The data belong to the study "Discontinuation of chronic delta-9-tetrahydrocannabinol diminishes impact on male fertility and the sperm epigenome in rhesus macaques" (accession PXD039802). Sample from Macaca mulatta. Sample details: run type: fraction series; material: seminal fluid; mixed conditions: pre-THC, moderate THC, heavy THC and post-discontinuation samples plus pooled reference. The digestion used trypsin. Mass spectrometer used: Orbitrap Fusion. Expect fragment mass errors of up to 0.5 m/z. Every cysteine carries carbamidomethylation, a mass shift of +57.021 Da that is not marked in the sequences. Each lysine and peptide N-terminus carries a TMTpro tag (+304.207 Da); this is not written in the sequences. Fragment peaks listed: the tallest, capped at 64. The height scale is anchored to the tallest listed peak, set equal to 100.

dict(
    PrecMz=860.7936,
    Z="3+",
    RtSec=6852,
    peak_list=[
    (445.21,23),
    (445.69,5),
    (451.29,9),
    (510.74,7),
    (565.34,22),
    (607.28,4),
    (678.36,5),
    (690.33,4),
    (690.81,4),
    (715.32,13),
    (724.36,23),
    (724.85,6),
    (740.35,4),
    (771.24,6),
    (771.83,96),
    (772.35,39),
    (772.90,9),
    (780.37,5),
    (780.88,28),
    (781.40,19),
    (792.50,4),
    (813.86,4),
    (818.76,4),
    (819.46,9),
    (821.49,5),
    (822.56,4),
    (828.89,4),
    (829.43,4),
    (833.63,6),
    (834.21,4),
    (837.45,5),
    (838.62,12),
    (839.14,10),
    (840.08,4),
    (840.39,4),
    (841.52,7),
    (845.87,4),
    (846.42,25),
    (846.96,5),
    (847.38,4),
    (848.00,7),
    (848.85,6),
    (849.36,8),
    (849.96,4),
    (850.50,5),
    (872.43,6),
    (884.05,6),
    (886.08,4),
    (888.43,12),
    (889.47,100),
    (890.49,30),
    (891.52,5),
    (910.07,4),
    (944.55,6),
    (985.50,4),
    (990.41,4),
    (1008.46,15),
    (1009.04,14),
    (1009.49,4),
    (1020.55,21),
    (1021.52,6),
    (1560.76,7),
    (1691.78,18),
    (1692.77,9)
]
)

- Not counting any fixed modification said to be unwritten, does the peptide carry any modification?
  No modifications to list.

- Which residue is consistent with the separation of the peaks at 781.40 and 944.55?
  That is a gap of 163.15, so it matches tyrosine (Y) (residue mass 163.06).

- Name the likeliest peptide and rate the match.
  AEYLYTWDTLMPNINK
ID confidence: 0.99

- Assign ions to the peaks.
  445.21 y_5++, 451.29 y_1, 510.74 y_6++, 565.34 y_2, 678.36 y_3, 715.32 b_9-H2O++, 724.36 b_9++, 771.83 b_10-H2O++, 780.88 b_10++, 781.40 b_4, 792.50 y_4, 837.45 b_11-H2O++, 846.42 b_11++, 886.08 b_12-H2O++, 889.47 y_5, 890.49 y_5 M+1, 944.55 b_5, 1008.46 b_14++, 1020.55 y_6, 1021.52 y_6 M+1, 1560.76 b_10, 1691.78 b_11, 1692.77 b_11 M+1

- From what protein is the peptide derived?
  Ectonucleotide pyrophosphatase/phosphodiesterase family member 3 (EGK_15350, G7MQD3), residues 171 to 186 (not unique: other genes encoding it, 1).

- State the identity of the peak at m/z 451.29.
  m/z 451.29 corresponds to y_1, i.e. the last residue (K), charge 1+.

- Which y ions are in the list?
  y1, y2, y3, y4, y5 and y6.

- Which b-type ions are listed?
  b4, b5, b9, b10, b11 and b14.